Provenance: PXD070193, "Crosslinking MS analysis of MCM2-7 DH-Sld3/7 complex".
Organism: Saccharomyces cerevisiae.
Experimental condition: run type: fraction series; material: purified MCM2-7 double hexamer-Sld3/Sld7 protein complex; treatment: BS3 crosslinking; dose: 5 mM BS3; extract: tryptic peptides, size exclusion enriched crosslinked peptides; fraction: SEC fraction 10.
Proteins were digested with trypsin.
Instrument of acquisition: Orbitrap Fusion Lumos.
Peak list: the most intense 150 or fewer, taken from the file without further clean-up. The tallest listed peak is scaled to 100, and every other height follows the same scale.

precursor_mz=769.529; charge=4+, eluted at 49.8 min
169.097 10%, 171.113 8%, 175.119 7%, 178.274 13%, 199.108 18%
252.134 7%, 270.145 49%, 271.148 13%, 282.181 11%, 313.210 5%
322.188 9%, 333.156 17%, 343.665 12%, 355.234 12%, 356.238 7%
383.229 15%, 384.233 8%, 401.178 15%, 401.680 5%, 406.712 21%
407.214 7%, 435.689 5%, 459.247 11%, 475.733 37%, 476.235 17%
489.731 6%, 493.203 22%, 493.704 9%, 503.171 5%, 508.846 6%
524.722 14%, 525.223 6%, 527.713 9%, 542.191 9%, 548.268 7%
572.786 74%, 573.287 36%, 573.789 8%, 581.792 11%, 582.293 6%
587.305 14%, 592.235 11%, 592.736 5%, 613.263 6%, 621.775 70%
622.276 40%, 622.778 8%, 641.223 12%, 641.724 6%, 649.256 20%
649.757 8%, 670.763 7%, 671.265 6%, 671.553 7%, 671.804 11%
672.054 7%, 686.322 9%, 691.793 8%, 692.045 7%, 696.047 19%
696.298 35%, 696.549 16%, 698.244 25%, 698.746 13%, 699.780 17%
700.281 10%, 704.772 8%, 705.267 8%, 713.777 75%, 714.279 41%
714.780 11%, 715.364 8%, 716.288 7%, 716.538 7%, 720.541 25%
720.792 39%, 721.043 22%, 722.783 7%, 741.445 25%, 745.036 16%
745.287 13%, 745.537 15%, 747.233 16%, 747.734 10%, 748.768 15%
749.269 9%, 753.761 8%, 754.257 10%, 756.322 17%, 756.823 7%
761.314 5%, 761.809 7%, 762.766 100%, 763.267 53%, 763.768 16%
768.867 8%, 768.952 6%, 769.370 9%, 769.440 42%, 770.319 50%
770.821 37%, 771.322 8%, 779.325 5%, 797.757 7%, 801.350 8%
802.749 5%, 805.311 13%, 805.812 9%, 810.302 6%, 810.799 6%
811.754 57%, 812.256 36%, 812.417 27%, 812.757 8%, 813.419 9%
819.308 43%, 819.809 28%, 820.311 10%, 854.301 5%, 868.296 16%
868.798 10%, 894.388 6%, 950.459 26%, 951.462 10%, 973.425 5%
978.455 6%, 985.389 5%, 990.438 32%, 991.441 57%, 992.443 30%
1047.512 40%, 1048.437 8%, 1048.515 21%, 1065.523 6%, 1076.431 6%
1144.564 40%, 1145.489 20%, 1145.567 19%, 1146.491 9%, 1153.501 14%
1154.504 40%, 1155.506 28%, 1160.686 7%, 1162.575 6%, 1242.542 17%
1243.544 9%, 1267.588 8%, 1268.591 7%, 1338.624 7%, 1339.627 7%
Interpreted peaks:
  175.119 y1
  322.188 y2
  459.247 y3
  587.305 y4
  715.364 y5
  812.417 y6
  406.712 y6 2+
  670.763 y10 2+
  313.210 b2
  686.322 b5
  343.665 b5 2+
  801.350 b6
  401.178 b6 2+
  542.191 b8 2+
  747.233 b11 2+
  811.754 b12 2+
  868.296 b13 2+
  1048.437 y8-H3PO4
  524.722 y8-H3PO4 2+
  1145.489 y9-H3PO4
  1242.542 y10-H3PO4
  621.775 y10-H3PO4 2+
  435.689 b7-H3PO4 2+
  985.389 b8-H3PO4
  493.203 b8-H3PO4 2+
  641.223 b10-H3PO4 2+
  698.244 b11-H3PO4 2+
  762.766 b12-H3PO4 2+
  802.749 b12-H2O 2+
  819.308 b13-H3PO4 2+
  745.036 p-H3PO4 4+
  401.680 b6 2+ isotope
  407.214 y6 2+ isotope
  493.704 b8-H3PO4 2+ isotope
  525.223 y8-H3PO4 2+ isotope
  622.276 y10-H3PO4 2+ isotope
  622.778 y10-H3PO4 2+ 2nd isotope
  641.724 b10-H3PO4 2+ isotope
  671.265 y10 2+ isotope
  698.746 b11-H3PO4 2+ isotope
  745.287 p-H3PO4 4+ isotope
  745.537 p-H3PO4 4+ 2nd isotope
  747.734 b11 2+ isotope
  763.267 b12-H3PO4 2+ isotope
  763.768 b12-H3PO4 2+ 2nd isotope
  812.256 b12 2+ isotope
  812.757 b12 2+ 2nd isotope
  813.419 y6 isotope
  819.809 b13-H3PO4 2+ isotope
  820.311 b13-H3PO4 2+ 2nd isotope
  868.798 b13 2+ isotope
  1146.491 y9-H3PO4 isotope
  1243.544 y10-H3PO4 isotope
Putative IDs:
1. RREEDDS(+79.97)DS(+79.97)ENELPPS(+79.97)S(+79.97)PQQHFR | very high
Modifications: phosphorylation on S7, phosphorylation on S9, phosphorylation on S16 and phosphorylation on S17; Backbone bonds with an ion: 13 of 22; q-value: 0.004; Species: Saccharomyces cerevisiae; Measured neutral mass: 3074.087 Da